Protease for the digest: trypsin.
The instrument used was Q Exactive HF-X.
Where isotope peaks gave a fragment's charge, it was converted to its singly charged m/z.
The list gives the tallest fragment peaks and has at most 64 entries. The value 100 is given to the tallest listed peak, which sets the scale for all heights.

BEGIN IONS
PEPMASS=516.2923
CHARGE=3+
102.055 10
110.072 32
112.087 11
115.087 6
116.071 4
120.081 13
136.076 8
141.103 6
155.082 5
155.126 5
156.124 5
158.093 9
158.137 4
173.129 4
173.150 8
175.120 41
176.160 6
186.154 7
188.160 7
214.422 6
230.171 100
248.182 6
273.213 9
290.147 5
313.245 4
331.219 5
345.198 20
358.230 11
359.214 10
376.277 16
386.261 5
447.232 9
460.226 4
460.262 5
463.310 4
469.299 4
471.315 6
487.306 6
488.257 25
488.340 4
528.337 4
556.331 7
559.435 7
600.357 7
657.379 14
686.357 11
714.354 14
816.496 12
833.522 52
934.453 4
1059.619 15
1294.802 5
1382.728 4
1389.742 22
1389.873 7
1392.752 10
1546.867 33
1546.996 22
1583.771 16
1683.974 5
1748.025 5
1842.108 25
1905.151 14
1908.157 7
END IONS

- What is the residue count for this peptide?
  A total of 9 residues.

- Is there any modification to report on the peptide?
  Affirmative: a TMT 6/10/11-plex tag on the N-terminus and a TMT 6/10/11-plex tag on K8.

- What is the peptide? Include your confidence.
  (tmt)-EEPEPGFK(tmt)R, probability 95%

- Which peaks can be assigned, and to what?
  102.055 [immonium E]; 112.087 [immonium R-17]; 120.081 [immonium F]; 158.093 [y1-17]; 175.120 [y1]; 230.171 [intact tag]; 331.219 [a1]; 359.214 [b1]; 460.262 [a2]; 488.257 [b2]; 686.357 [a4]; 714.354 [b4]; 816.496 [y5-17]; 833.522 [y5]; 1059.619 [y7]; 1546.867 [precursor]

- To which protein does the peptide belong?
  Glutamine--tRNA ligase (QARS1, P47897), residues 621 to 629.

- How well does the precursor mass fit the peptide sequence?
  Calculated m/z 516.2925 implies an error of -0.4 ppm.